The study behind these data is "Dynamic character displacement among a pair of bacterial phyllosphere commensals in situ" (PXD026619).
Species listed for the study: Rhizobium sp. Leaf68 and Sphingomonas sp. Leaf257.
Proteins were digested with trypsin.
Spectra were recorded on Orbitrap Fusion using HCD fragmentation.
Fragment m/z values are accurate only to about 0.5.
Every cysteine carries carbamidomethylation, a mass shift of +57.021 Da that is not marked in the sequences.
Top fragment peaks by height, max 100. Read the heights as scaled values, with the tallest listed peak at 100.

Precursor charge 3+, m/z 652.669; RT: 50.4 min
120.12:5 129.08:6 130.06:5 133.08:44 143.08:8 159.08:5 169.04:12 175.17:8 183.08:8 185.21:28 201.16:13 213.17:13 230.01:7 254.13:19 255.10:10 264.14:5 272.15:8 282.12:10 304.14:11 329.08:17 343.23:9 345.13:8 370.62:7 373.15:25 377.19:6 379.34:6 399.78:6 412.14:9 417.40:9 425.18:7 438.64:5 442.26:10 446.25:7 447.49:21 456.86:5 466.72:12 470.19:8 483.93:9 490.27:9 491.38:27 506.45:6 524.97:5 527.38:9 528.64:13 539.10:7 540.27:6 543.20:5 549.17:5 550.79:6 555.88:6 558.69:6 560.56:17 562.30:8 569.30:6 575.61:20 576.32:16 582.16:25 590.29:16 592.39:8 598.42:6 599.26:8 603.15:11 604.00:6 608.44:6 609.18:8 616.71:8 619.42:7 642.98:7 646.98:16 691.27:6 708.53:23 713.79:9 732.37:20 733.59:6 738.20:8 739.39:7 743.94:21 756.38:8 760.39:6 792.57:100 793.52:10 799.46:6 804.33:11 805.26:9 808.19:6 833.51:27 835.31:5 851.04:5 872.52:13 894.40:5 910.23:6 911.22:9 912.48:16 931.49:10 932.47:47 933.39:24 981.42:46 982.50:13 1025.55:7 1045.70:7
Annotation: y1 at 175.17, a2 at 185.21, b2 at 213.17, a3 at 345.13, b3 at 373.15, y3 at 377.19, b4 at 470.19, y4 at 490.27, y8++ at 491.38, y15+++ at 582.16, y10++ at 603.15, y5 at 619.42, precursor-H2O+++ at 646.98, y12++ at 708.53, y13++ at 743.94, y6 at 756.38, y14++ at 792.57, y15++ at 872.52, y8 at 981.42, y8 13C at 982.50
Match: VLCPALPSHPQHELAMR (prob. 99%)
Modified residues: only the fixed ones; Molecular formula: C85H138N26O23S2; Share of listed intensity explained: 34%; Backbone bonds with an ion: 11 of 16; Protein: O-succinylhomoserine sulfhydrylase (metZ, A0ABU5LU80); Observed mass: 1954.985 Da; Stretches of unproven order: V1-L2, L6-P7, S8-H9, P10-Q11, A15-M16